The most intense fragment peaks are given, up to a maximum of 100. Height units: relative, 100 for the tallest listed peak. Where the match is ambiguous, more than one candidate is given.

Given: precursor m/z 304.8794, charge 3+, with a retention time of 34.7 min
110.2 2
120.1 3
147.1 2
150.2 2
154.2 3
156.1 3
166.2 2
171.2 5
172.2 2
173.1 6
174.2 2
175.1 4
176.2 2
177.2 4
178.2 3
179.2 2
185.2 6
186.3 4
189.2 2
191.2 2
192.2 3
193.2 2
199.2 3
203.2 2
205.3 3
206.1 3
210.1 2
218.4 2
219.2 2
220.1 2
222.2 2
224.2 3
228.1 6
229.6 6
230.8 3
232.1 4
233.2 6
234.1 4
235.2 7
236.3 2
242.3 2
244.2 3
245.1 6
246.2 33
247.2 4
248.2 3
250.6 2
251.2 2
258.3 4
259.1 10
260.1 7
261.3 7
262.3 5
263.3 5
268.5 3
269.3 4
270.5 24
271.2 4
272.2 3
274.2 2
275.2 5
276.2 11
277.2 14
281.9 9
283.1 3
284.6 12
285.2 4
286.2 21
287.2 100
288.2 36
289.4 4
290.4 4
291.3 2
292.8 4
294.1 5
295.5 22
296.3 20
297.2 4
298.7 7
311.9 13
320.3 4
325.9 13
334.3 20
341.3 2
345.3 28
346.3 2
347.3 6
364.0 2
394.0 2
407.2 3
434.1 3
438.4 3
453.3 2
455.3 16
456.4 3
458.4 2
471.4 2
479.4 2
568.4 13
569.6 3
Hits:
#1 KLVNIVVK (confident, 98%)
Mods: none; Theoretical neutral mass: 911.6168 Da; Precursor mass error: -0.5 ppm; Matched intensity: 33%; Cleavages seen: 5 of 7; Source protein: Leucine--tRNA ligase (leuS, Q182K8); Residues: 799-806; Species: Clostridioides difficile; Residues whose order the peaks leave open: K1-L2, V7-K8
Annotation:
246.2 → y2
345.3 → y3
287.2 → y5²⁺
242.3 → b2
455.3 → b4
568.4 → b5
284.6 → b5²⁺
334.3 → b6²⁺
456.4 → b4+i
569.6 → b5+i

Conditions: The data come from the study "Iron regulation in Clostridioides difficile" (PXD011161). Source organism: Clostridioides difficile 050-P50-2011. Sample conditions: material: cells (cytoplasmic proteome); genotype: wild type; treatment: low iron; dose: 0.2 µM iron; time: exponential growth phase; medium: Clostridium difficile minimal medium (CDMM). For digestion, trypsin was used. MS instrument: LTQ Orbitrap Elite | fragmentation: CID. MS2 resolution: low (0.5 m/z tolerance).